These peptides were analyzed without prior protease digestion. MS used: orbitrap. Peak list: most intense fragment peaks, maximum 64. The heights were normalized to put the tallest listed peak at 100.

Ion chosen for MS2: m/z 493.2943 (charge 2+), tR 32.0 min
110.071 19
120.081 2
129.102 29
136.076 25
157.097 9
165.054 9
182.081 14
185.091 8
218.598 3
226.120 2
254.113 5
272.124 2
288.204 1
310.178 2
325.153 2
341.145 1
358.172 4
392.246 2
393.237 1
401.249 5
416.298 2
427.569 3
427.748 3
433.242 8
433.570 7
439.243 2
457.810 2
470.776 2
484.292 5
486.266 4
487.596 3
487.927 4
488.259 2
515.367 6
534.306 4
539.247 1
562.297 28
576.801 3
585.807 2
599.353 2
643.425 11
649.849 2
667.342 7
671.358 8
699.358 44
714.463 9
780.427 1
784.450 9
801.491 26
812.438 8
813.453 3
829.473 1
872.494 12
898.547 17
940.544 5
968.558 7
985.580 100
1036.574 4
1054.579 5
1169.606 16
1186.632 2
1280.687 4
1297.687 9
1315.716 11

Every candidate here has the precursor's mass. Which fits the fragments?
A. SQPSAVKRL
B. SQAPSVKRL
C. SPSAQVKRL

C, namely SPSAQVKRL.

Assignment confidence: firm, 99%
Assignments:
  157.097 a_2+
  185.091 b_2+
  254.113 b_3-H2O+
  272.124 b_3+
  288.204 y_2+
  325.153 b_4-H2O+
  392.246 y_7-H2O++
  401.249 y_7++
  416.298 y_3+
  427.748 b_8++
  484.292 p-H2O++
  515.367 y_4+
  643.425 y_5+
  714.463 y_6+
  801.491 y_7+
  898.547 y_8+
  985.580 p+
Likely also present: RLYEHIKNDKY, charge 3, m/z 493.60; its peaks: y_1+ 182.081, y_2+ 310.178, y_4+ 539.247, b_4+ 562.297, y_5+ 667.342, b_5+ 699.358, y_6+ 780.427, b_6+ 812.438, b_8+ 1054.579, b_9+ 1169.606